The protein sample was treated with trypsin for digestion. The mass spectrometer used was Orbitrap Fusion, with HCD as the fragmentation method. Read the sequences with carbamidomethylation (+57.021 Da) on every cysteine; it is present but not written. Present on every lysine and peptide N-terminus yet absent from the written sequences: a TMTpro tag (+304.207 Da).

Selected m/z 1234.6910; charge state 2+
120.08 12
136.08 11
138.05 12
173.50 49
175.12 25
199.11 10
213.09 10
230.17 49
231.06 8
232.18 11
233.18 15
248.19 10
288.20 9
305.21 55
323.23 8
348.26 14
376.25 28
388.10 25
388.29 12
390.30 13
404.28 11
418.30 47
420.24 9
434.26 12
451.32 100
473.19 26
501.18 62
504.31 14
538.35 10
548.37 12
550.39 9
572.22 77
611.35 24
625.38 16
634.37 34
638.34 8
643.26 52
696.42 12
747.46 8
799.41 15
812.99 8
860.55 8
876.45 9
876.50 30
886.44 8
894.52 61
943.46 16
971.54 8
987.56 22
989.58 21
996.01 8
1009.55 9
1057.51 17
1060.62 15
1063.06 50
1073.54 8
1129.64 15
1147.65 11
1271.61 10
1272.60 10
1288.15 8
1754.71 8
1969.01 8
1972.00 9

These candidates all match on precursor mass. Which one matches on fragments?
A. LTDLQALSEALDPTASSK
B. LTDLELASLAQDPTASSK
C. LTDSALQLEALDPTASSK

The answer is LTDLELASLAQDPTASSK, option B. Match counts for b and y ions: 9 for A, 13 for B and 8 for C.

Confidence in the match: 0.99
Marked peaks: 305.21: intact tag; 390.30: a1; 418.30: b1; 451.32: y1; 538.35: y2; 625.38: y3; 634.37: b3; 696.42: y4; 747.46: b4; 876.50: b5; 894.52: y6; 989.58: b6; 1009.55: y7; 1060.62: b7; 1129.64: b8-H2O; 1147.65: b8